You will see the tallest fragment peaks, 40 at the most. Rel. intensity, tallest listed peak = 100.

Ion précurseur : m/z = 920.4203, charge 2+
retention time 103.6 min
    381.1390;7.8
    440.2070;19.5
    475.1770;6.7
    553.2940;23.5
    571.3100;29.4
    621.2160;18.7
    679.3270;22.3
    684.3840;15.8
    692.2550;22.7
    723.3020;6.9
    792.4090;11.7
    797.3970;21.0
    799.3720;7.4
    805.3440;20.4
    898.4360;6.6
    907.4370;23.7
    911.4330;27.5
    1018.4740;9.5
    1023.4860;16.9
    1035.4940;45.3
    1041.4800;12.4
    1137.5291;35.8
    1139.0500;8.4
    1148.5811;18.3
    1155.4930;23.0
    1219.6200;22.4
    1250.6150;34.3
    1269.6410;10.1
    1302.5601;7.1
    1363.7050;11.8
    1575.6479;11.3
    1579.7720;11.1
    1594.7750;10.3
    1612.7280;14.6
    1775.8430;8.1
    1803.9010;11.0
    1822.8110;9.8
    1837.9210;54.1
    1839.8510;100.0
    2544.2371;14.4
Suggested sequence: M[+15.9949]TDQEAIQDLW[+3.9949]QWR
Conf.: 20%
Alternatives: M[+15.9949]TDQEAIQDLWQW[+3.9949]R, probability 20%
The peaks do not settle the modification site.
Precursor neutral mass: 1838.826 Da
Peak assignments, assuming the first:
621.2160: b5
679.3270: y4
692.2550: b6
792.4090: y5
805.3440: b7
907.4370: y6
1018.4740: y7-17
1035.4940: y7
1148.5811: y8
1219.6200: y9

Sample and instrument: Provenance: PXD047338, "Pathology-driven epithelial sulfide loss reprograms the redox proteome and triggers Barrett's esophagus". organism=Homo sapiens. Sample details: material: esophageal biopsy. The protease used was trypsin. Analysis was carried out on timsTOF Pro 2.